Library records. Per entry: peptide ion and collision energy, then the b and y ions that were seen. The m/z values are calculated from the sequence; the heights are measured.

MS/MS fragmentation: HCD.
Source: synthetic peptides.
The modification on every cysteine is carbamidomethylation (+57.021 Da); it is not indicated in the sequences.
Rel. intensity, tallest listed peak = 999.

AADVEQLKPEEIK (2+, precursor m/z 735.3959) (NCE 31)
143.081 212 b2
147.113 999 y1
258.108 892 b3
260.197 706 y2
357.177 308 b4
389.239 41 y3
486.219 78 b5
492.790 19 y8^2
541.280 11 b10^2
557.311 84 y9^2
605.801 12 b11^2
606.845 266 y10^2
614.278 149 b6
615.335 664 y5
664.359 225 y11^2
699.877 33 y12^2
727.362 84 b7
743.430 240 y6
856.514 210 y7
984.572 239 y8
1081.552 46 b10
1113.615 309 y9
1210.595 123 b11
1212.683 6 y10
1323.679 18 b12
1398.747 15 y12

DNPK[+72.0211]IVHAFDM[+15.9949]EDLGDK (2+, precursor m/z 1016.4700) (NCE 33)
147.113 688 y1
230.077 607 b2
262.140 237 y2
319.161 856 y3
327.130 207 b3
432.245 857 y4
527.246 880 b4
547.272 304 y5
640.330 259 b5
676.315 195 y6
876.457 272 b7
901.935 517 y15^2
938.377 241 y8
947.495 285 b8
1085.446 291 y9
1156.483 432 y10
1209.590 191 b10
1293.542 999 y11

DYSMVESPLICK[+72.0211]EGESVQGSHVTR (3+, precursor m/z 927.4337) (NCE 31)
175.119 999 y1
279.098 580 b2
366.130 565 b3
375.235 190 y3
497.170 29 b4
512.294 377 y4
596.238 64 b5
599.326 298 y5
656.347 350 y6
725.281 56 b6
784.406 759 y7
883.474 17 y8
970.506 227 y9
1062.977 117 b18^2
1135.534 39 b10
1156.571 85 y11
1285.613 84 y12
1485.729 50 y13

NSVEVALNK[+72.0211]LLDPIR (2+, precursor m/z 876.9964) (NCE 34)
175.119 143 y1
202.082 176 b2
288.203 16 y2
301.151 243 b3
385.256 999 y3
430.193 219 b4
500.283 210 y4
529.262 56 b5
600.299 38 b6
613.367 97 y5
713.383 10 b7
726.451 134 y6
827.426 8 b8
926.567 110 y7
1027.542 32 b9
1040.610 292 y8
1140.626 7 b10
1153.694 290 y9
1224.731 499 y10
1323.799 217 y11
1452.842 237 y12
1551.911 26 y13

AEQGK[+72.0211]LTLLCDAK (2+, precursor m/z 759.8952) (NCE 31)
147.113 656 y1
201.087 713 b2
218.150 999 y2
329.146 807 b3
333.177 479 y3
457.253 76 b8^2
586.283 567 b5
593.810 385 b10^2
686.842 26 b12^2
699.367 256 b6
800.415 84 b7
820.423 56 y7
933.507 119 y8
1026.583 29 b9
1133.623 279 y9
1190.645 444 y10

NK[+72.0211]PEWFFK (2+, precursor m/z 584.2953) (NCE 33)
147.113 134 y1
294.181 195 y2
315.166 510 b2
412.219 11 b3
427.216 83 y6^2
441.250 215 y3
527.274 26 y7^2
627.329 236 y4
756.372 81 y5
853.424 999 y6
874.409 13 b6